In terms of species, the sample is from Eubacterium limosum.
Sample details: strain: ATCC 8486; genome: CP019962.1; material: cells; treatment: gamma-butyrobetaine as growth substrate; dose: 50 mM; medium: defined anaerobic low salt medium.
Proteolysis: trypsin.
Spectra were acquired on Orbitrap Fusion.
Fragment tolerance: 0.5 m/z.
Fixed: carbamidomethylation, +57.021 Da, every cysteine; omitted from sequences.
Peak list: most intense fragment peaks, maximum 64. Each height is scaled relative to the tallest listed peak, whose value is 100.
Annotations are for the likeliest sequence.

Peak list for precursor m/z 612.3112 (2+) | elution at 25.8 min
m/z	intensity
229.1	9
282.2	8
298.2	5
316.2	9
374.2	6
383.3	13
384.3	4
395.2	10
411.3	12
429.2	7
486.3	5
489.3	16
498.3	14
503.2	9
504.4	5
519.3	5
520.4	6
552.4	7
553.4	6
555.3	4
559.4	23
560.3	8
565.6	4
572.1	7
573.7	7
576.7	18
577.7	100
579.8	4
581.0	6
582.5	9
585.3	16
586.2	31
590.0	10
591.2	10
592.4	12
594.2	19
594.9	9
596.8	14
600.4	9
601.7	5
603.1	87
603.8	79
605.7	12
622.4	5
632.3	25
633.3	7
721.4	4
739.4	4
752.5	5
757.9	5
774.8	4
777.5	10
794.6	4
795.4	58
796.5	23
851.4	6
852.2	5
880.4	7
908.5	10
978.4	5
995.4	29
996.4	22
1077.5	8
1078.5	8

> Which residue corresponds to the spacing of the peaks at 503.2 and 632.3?
The match is glutamate (E): gap 129.1, residue mass 129.0.

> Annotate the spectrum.
y3+ +QVK = 374.2, y4+ +E = 503.2, y5+ +E = 632.3, y6+ +Y = 795.4, y7+ +L = 908.5, y8+ +S = 995.4, y8++ = 498.3, b2+ +LD = 229.1, b3+ +S = 316.2, b4+ +L = 429.2, b5+ +Y = 592.4, b6+ +E = 721.4, b9+ +EQV = 1077.5, y4-NH3+ = 486.3, b3-H2O+ = 298.2, b4-H2O+ = 411.3, p-H2O++ = 603.1, y5+ isotope = 633.3, y6+ isotope = 796.5, y8+ isotope = 996.4

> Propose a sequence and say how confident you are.
LDSLYEEQVK (prob. 99%)